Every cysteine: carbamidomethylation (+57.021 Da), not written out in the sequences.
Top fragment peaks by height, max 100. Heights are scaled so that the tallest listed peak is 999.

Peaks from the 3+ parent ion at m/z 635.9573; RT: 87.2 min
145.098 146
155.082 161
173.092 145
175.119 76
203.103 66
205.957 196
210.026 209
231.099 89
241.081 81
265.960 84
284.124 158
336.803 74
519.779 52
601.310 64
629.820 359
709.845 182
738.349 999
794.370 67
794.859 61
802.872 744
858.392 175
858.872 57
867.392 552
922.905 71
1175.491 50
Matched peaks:
* 145.098 = a2
* 155.082 = b2-H2O
* 173.092 = b2
* 175.119 = y1
* 203.103 = internal-TE-CO
* 231.099 = internal-TE
* 284.124 = b3-H2O
* 519.779 = y8++
* 601.310 = y9++
* 629.820 = y10++
* 709.845 = y11++
* 738.349 = y12++
* 802.872 = y13++
* 858.392 = y14-H2O++
* 858.872 = y14-NH3++
* 867.392 = y14++
Proposed peptide: ATEEGCGYNYSVMLRR [very high]
Modifications: only the fixed ones
Molecular formula: C79H124N24O27S2
Theoretical neutral mass: 1904.8509 Da
Precursor error: -0.4 ppm
Intensity explained: 82%
Bond coverage: 8 of 15
Protein: Translation initiation factor, putative (Tc00.1047053503955.70, Q4DH88)
Position in protein: 175-190
Protein's organism: Trypanosoma cruzi
Precursor neutral mass: 1904.850 Da

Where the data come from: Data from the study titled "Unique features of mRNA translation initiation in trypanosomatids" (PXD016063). The study's record names Leishmania tarentolae and Trypanosoma cruzi strain CL Brener. The study determines the cryo-EM structure of the 43S pre-initiation complex from Trypanosoma cruzi and compares features with mammals. Mass spectrometry identified the protein composition of purified initiation complexes, including a kinetoplastid-specific DDX60-like helicase. Proteins precipitated with ammonium acetate in methanol, trypsin digested, analysed by nanoLC-MS/MS on a Q Exactive Plus with EASY-nLC 1000. The digest was prepared with trypsin.